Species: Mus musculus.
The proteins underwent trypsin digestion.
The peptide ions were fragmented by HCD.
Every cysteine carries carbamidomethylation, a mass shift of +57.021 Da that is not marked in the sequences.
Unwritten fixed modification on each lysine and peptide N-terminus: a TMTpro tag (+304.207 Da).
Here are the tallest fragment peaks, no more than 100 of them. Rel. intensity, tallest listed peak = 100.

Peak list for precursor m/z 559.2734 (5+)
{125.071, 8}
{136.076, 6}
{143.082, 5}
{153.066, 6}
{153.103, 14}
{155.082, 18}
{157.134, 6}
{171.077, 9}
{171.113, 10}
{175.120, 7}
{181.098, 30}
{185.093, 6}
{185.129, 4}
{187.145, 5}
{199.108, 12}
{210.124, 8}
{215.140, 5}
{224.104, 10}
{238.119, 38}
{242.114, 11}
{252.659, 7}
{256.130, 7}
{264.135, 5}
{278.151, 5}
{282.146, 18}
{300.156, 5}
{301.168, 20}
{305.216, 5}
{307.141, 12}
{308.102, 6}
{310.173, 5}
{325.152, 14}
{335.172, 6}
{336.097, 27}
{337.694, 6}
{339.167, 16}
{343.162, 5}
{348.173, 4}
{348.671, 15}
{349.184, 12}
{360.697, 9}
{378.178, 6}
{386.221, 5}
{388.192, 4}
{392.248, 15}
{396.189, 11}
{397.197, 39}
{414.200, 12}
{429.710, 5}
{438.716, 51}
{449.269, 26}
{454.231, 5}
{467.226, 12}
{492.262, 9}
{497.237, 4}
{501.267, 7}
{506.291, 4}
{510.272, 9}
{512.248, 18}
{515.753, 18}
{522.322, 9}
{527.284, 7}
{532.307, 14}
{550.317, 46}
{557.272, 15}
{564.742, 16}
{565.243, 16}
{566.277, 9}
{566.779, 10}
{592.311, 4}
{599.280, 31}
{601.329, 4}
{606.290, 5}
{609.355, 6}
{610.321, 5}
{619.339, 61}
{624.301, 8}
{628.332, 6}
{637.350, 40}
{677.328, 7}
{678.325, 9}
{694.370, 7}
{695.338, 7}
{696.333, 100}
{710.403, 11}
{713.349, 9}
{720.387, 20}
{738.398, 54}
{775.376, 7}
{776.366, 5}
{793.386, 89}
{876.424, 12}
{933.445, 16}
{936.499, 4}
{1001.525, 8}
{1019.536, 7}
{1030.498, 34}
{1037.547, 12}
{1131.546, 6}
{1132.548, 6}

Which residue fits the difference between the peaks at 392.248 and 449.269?
Gap: 57.021 | Match: glycine (G) | Residue mass: 57.021

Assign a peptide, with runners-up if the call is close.
SGTSTPTTPGSTAITPGT[+79.9663]PPSYSSR [0.99]

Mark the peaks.
136.076 immonium Y, 155.082 int(PG), 157.134 int(AI-CO), 171.113 int(TP-CO), 175.120 y1, 181.098 int(TP-H2O), 185.093 int(PS), 185.129 int(AI), 187.145 int(IT-CO), 199.108 int(TP), 215.140 int(IT), 224.104 int(PGS-H2O), 238.119 int(TPG-H2O), 242.114 int(PGS), 256.130 int(TPG), 264.135 int(PPS-H2O), 282.146 int(PPS), 300.156 int(TPT), 305.216 tag ion, 336.097 int(PGT[+79.9663]), 343.162 int(TPGS), 348.671 y6²⁺, 349.184 y3, 388.192 y7-H2O²⁺, 392.248 b1, 397.197 y7²⁺, 414.200 int(PGSTA), 438.716 y8-H3PO4²⁺, 449.269 b2, 454.231 int(PTTPG), 467.226 y9-H3PO4²⁺, 512.248 y4, 515.753 y10-H3PO4²⁺, 522.322 a3, 527.284 int(PGSTAI), 532.307 b3-H2O, 550.317 b3, 564.742 y10²⁺, 565.243 y10²⁺ 13C, 566.277 y11-H3PO4²⁺, 566.779 y11-H3PO4²⁺ 13C, 599.280 y5, 609.355 a4, 619.339 b4-H2O, 637.350 b4, 678.325 y6-H2O, 696.333 y6, 710.403 a5, 720.387 b5-H2O, 738.398 b5, 775.376 y7-H2O, 776.366 y7-NH3, 793.386 y7, 876.424 y8-H3PO4, 933.445 y9-H3PO4, 936.499 b7, 1019.536 b8-H2O, 1030.498 y10-H3PO4, 1037.547 b8, 1131.546 y11-H3PO4, 1132.548 y11-H3PO4 13C